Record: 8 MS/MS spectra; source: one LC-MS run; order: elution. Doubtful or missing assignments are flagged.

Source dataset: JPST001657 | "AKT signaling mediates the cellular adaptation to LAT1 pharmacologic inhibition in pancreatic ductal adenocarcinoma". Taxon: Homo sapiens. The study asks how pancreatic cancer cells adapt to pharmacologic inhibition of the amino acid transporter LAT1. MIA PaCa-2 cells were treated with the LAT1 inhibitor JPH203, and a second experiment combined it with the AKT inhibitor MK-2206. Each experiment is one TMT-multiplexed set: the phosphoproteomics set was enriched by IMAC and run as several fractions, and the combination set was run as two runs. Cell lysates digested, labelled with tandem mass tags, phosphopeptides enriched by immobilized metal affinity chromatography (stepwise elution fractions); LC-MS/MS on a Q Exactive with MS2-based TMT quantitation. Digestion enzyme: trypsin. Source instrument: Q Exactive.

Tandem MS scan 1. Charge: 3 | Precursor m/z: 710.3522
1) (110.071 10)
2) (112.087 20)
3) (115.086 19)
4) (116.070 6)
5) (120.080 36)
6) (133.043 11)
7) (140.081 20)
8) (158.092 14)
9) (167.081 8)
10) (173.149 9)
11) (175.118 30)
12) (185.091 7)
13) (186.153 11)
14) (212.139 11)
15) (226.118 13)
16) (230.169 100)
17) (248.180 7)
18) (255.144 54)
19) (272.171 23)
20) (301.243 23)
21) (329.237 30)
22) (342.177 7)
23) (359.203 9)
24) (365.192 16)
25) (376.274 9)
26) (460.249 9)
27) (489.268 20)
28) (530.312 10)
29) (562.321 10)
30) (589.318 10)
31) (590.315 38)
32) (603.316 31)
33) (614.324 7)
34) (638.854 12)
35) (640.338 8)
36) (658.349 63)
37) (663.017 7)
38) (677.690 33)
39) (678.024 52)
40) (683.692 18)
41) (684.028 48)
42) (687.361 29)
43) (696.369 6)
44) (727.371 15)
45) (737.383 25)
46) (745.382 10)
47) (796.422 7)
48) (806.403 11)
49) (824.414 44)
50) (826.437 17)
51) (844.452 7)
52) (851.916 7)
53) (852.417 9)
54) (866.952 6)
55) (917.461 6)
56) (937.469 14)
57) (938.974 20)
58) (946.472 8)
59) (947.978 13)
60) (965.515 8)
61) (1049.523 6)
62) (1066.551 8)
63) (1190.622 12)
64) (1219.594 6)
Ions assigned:
175.118: y1
272.171: y2
359.203: y3
460.249: y4
658.349: y6
329.237: b1
489.268: b2
590.315: b3
737.383: b4
824.414: b5
1049.523: b7
603.316: b8++
158.092: y1-NH3
255.144: y2-NH3
342.177: y3-NH3
640.338: y6-H2O
727.371: y7-H3PO4
826.437: y8-H3PO4
851.916: y15-H3PO4++
806.403: b5-H2O
687.361: b10-H3PO4++
301.243: a1
562.321: a3
796.422: a5
677.690: parent-H3PO4+++
167.081: int SP-H2O
185.091: int SP
226.118: int PQ
112.087: Imm-R-NH3
120.080: Imm-F
133.043: Imm-C(cam)
230.169: cleaved tag
678.024: parent-H3PO4+++ iso1
852.417: y15-H3PO4++ iso1
Ranked matches: {"[+229.1629]-VC[+57.0215]TFSPQRVS[+79.9663]PTTSPR": 0.99}

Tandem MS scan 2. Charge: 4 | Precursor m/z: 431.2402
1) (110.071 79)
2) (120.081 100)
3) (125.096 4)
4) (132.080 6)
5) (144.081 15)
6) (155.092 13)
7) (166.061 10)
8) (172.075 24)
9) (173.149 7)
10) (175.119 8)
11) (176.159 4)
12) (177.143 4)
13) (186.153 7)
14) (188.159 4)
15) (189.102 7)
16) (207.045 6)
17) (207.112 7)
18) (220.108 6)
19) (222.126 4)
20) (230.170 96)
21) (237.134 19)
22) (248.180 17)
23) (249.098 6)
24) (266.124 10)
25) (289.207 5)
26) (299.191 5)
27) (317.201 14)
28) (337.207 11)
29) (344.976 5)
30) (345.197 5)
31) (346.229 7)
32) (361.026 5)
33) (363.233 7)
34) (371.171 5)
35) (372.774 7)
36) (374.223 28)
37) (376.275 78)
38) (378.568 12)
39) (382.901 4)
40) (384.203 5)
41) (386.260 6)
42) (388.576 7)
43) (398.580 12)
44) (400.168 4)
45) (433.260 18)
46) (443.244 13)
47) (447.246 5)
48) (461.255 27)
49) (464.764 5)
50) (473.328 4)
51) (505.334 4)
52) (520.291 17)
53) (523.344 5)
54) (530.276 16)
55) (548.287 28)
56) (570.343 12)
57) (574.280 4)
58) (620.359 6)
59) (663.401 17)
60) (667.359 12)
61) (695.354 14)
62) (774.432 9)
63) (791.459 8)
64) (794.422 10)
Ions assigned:
376.275: y1
523.344: y2
663.401: y4
791.459: y5
464.764: y6++
317.201: b1
374.223: b2
461.255: b3
548.287: b4
695.354: b5
794.422: b6
530.276: b8++
505.334: y2-H2O
774.432: y5-NH3
443.244: b3-H2O
289.207: a1
346.229: a2
433.260: a3
520.291: a4
667.359: a5
237.134: int VH
266.124: int HQ
384.203: int FVH
110.071: Imm-H
120.081: Imm-F
230.170: cleaved tag
Ranked matches: {"[+229.1629]-SGSSFVHQAS[-18.0106]FK[+229.1629]": 0.85}

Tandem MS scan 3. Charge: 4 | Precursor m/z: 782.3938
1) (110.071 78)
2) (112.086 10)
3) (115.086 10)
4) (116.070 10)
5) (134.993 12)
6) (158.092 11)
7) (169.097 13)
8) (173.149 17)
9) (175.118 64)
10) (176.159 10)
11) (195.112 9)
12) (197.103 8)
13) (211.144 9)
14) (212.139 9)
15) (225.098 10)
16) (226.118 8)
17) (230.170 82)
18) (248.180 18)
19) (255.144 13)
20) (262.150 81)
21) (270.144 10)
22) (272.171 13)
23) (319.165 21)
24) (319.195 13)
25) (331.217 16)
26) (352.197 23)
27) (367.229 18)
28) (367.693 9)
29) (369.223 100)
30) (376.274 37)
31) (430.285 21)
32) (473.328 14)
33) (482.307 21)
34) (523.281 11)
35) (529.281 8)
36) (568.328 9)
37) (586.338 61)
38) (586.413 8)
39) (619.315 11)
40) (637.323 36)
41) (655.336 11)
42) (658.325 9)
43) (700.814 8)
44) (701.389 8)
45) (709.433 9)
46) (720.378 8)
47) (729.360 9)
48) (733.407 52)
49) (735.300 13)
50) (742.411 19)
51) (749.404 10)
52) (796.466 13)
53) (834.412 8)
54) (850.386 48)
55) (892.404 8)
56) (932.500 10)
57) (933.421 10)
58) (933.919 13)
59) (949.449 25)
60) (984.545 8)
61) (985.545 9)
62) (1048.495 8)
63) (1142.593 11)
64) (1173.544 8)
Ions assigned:
175.118: y1
272.171: y2
369.223: y3
482.307: y4
709.433: y6
796.466: y7
984.545: y9
331.217: b1
430.285: b2
158.092: y1-NH3
255.144: y2-NH3
352.197: y3-NH3
932.500: y19-H2O++
586.338: b4-H3PO4
1048.495: b8-H3PO4
933.421: b16-H2O++
933.919: b16-NH3++
112.086: Imm-R-NH3
230.170: cleaved tag
985.545: y9 iso1
Ranked matches: {"[+229.1629]-TVSS[+79.9663]PPTS[+79.9663]PRPGSAATVSASTSNIIPPR at M+2": 0.30, "[+229.1629]-TVSS[+79.9663]PPTSPRPGSAATVS[+79.9663]ASTSNIIPPR at M+2": 0.10, "[+229.1629]-TVSS[+79.9663]PPTSPRPGS[+79.9663]AATVSASTSNIIPPR at M+2": 0.05, "[+229.1629]-TVSS[+79.9663]PPTSPRPGSAAT[+79.9663]VSASTSNIIPPR at M+2": 0.05}

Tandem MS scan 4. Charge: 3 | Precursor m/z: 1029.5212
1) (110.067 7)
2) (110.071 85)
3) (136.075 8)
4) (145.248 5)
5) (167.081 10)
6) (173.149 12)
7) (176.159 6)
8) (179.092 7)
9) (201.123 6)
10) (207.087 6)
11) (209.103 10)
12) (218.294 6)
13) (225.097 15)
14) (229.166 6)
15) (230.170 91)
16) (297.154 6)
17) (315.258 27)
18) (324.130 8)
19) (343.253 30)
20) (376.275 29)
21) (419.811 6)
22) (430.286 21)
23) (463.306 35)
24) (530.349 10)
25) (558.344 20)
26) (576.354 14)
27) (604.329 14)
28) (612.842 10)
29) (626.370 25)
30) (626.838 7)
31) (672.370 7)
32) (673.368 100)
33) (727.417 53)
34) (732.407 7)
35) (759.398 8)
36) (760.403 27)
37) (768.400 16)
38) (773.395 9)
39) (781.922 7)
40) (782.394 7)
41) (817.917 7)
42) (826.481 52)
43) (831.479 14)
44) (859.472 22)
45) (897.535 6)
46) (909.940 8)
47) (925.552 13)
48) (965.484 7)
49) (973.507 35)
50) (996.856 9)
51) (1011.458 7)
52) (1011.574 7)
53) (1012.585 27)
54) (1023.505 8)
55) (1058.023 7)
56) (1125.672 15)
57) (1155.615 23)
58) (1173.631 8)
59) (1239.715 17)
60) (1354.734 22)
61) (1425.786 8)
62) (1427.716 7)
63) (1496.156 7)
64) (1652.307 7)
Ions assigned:
376.275: y1
463.306: y2
626.370: y3
727.417: y4
826.481: y5
925.552: y6
1012.585: y7
1125.672: y8
1239.715: y9
343.253: b1
430.286: b2
558.344: b3
673.368: b4
1155.615: b9-H3PO4
782.394: b13-H3PO4++
817.917: b14-H3PO4++
315.258: a1
530.349: a3
1023.505: parent-NH3+++
201.123: int LS
207.087: int SH-H2O
209.103: int HA
225.097: int SH
110.071: Imm-H
136.075: Imm-Y
230.170: cleaved tag
Ranked matches: {"[+229.1629]-LSQN[+0.9840]S[+79.9663]VNLSPSSHANNLSVVTYSK[+229.1629] at M+1": 0.85}

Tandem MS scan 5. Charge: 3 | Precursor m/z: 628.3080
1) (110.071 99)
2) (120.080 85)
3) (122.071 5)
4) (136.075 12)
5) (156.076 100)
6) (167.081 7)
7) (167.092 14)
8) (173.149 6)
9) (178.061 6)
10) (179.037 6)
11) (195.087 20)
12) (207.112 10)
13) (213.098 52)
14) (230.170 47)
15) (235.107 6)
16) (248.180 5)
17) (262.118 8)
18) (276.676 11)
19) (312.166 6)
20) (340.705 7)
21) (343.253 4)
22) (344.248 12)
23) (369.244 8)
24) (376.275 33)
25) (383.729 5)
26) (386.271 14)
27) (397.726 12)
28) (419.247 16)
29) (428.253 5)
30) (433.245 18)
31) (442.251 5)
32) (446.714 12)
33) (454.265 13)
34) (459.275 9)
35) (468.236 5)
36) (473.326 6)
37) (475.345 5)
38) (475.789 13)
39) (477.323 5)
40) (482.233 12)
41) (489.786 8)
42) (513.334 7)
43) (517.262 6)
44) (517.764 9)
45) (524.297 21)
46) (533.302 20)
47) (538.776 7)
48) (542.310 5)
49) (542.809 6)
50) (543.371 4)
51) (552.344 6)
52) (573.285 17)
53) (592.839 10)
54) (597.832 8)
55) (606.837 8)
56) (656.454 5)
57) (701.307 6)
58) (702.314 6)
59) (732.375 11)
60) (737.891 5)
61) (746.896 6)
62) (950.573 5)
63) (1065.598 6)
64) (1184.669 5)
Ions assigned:
156.076: y1
213.098: y2
312.166: y3
386.271: b1
446.714: b5++
482.233: b6++
538.776: b7++
195.087: y2-H2O
552.344: b3-H3PO4
276.676: b3-H3PO4++
340.705: b4-H3PO4++
397.726: b5-H3PO4++
433.245: b6-H3PO4++
489.786: b7-H3PO4++
1065.598: b8-H3PO4
533.302: b8-H3PO4++
606.837: b9-H3PO4++
207.112: int SF-CO
235.107: int SF
262.118: int FN
110.071: Imm-H
120.080: Imm-F
230.170: cleaved tag
Ranked matches: {"[+229.1629]-RPS[+79.9663]QNAISFFNVGH": 0.99}

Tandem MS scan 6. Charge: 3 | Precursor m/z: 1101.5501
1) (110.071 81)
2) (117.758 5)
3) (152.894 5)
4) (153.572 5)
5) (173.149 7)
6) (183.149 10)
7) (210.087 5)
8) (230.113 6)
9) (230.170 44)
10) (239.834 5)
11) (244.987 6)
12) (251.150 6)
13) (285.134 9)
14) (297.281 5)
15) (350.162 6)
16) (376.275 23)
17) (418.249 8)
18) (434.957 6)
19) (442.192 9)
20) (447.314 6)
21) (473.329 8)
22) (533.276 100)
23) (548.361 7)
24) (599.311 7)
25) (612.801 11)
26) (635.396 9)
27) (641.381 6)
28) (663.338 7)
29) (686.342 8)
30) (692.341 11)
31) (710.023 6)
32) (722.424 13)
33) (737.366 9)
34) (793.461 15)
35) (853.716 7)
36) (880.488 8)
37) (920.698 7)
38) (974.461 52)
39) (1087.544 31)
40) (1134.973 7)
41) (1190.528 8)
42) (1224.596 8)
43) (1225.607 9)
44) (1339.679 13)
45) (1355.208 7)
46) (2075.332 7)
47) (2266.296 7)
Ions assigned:
376.275: y1
447.314: y2
548.361: y3
635.396: y4
722.424: y5
793.461: y6
880.488: y7
1339.679: y12
418.249: b2
533.276: b3
974.461: b7
1087.544: b8
1224.596: b9
612.801: b9++
686.342: b10++
1225.607: y11-NH3
230.113: int TQ
251.150: int LH
285.134: int HF
442.192: int DPTQ
110.071: Imm-H
230.170: cleaved tag
Ranked matches: {"[+229.1629]-TSDPTQDLHFTPLLS[+79.9663]PSSSTSASSTAK[+229.1629] at M+1": 0.50, "[+229.1629]-TSDPTQDLHFT[+79.9663]PLLSPSSSTSASSTAK[+229.1629] at M+1": 0.45}

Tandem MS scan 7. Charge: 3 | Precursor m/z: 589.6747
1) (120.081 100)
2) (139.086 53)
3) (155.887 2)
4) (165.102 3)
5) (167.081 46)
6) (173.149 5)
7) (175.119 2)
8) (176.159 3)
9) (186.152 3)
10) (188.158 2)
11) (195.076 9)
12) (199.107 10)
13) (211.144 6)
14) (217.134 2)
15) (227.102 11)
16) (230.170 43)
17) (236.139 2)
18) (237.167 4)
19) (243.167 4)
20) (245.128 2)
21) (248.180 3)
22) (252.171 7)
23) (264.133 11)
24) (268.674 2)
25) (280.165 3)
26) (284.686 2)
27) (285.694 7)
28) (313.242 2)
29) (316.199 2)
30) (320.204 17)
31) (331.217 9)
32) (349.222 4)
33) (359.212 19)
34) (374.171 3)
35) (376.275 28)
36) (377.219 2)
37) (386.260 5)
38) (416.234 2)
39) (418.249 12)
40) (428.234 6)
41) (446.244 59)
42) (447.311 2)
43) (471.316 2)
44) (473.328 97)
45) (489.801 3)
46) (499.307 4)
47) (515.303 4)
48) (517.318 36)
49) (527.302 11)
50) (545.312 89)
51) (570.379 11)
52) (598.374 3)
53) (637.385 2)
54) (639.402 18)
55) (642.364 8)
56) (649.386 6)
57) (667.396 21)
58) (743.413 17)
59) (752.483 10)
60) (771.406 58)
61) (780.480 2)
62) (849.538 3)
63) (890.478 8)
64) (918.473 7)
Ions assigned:
376.275: y1
473.328: y2
237.167: y2++
570.379: y3
285.694: y3++
639.402: y4
320.204: y4++
752.483: y5
849.538: y6
359.212: b1
446.244: b2
545.312: b3
642.364: b4
771.406: b5
918.473: b6
489.801: y7-H2O++
428.234: b2-H2O
527.302: b3-H2O
331.217: a1
418.249: a2
517.318: a3
743.413: a5
890.478: a6
139.086: int S[-18.0106]P-CO
167.081: int S[-18.0106]P
199.107: int PE-CO
211.144: int PL
217.134: int FP-CO
227.102: int PE
245.128: int FP
264.133: int S[-18.0106]PP
280.165: int PLS[-18.0106]
374.171: int PEF
377.219: int PLS[-18.0106]P
120.081: Imm-F
230.170: cleaved tag
Ranked matches: {"[+229.1629]-ESVPEFPLS[-18.0106]PPK[+229.1629]": 0.90}

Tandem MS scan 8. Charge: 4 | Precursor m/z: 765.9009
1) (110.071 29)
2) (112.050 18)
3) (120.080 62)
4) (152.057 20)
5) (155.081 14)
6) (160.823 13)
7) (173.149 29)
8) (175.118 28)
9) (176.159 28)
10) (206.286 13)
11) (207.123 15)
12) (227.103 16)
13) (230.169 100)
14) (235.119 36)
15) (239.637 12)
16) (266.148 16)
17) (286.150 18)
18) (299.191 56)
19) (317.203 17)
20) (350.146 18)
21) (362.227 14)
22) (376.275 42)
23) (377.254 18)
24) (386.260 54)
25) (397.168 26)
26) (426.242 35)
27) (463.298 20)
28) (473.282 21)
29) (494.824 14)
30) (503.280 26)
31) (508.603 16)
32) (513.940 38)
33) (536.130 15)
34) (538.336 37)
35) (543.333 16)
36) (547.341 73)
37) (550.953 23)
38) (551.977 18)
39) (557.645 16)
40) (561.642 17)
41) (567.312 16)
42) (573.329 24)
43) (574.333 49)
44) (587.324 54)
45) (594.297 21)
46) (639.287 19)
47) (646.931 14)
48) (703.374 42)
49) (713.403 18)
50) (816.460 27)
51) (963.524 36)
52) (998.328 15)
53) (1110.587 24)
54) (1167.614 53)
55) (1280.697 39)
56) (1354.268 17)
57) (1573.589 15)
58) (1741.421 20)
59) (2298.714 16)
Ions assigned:
175.118: y1
473.282: y4
574.333: y5
703.374: y6
816.460: y7
963.524: y8
1110.587: y9
1167.614: y10
1280.697: y11
397.168: b1
426.242: b3++
503.280: b5++
587.324: b7++
550.953: b11+++
286.150: y2-NH3
377.254: b3-H3PO4++
538.336: b7-H3PO4++
155.081: int PG
207.123: int PH-CO
235.119: int PH
266.148: int PAP
350.146: int PHD
110.071: Imm-H
120.080: Imm-F
230.169: cleaved tag
Ranked matches: {"[+229.1629]-S[+79.9663]PK[+229.1629]PGPAPHDQELGFFLETGLQR at M+1": 0.95}